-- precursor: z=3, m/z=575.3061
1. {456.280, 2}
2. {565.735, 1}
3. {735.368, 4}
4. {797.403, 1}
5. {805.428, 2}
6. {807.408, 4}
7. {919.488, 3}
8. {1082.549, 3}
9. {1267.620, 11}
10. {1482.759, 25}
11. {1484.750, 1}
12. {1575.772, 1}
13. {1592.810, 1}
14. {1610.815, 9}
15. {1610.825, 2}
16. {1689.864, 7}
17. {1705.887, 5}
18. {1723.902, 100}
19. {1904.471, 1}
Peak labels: y6+ 735.368 | y8+ 919.488 | y9+ 1082.549 | y11+ 1482.759 | y12+ 1610.815 | b3+ 456.280 | b5+ 805.428 | y12-H2O+ 1592.810 | y12-NH3++ 797.403 | p+ 1723.902
Best hit: LQK(+86.04)WYLATSDKER
Probability: 0.90
Runners-up: n/a
Modified residues: hydroxyisobutyrylation on K3
Chemical formula: C78H122N20O24
Precursor mass error: +1.4 ppm
Backbone bonds with an ion: 6 of 12
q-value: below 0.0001
Protein match: AP-1 complex subunit sigma-1A (Ap1s1, P61967)
Protein positions: 16-28
Neutral mass: 1722.896 Da

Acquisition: Origin (species): Mus musculus. Experimental condition: material: kidney. The proteins had been digested by trypsin. The mass spectrometer used for acquisition was timsTOF Pro. Fragment peaks have been charge-reduced to 1+ wherever their charge could be determined.